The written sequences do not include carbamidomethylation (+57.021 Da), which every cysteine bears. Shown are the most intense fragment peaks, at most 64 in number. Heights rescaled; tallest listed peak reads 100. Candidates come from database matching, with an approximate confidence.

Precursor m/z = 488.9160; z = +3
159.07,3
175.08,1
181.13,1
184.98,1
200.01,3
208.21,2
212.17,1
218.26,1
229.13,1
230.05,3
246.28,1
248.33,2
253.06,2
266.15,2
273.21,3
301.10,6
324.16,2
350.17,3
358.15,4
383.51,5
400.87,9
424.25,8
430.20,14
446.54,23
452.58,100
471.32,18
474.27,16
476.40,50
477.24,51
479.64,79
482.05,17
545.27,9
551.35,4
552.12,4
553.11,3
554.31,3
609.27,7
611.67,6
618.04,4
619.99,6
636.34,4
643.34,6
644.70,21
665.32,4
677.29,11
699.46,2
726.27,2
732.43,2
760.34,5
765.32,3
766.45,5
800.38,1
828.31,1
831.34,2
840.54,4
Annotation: b6-H2O at 482.05, y10-H2O++ at 474.27, b9++ at 400.87, y12-H2O++ at 545.27, y8 at 766.45, y7 at 665.32, y6 at 551.35, b4 at 358.15, b3 at 230.05, b2 at 159.07
Proposed sequence: SAAQAAAQTNSNAAGK(+4.03) [0.99]
Modifications: a SILAC label on K16; Elemental formula: C57H93[2H]4N21O24; Error: -0.3 ppm; Cleavages seen: 6 of 15; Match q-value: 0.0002; Source protein: SERPINE1 mRNA-binding protein 1 (SERBP1, Q8NC51); Neutral mass: 1463.726 Da; Order not fixed by the main ion series: S1-A2, A5-Q8, S11-K16

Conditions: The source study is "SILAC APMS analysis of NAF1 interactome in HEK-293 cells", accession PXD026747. Sample: Homo sapiens. Recorded for this sample: strain: Flp-In T-REx 293; material: cells; time: 3 h induction. Digestion enzyme: trypsin. Data were collected on LTQ Orbitrap Elite. MS2 resolution: low (0.5 m/z tolerance).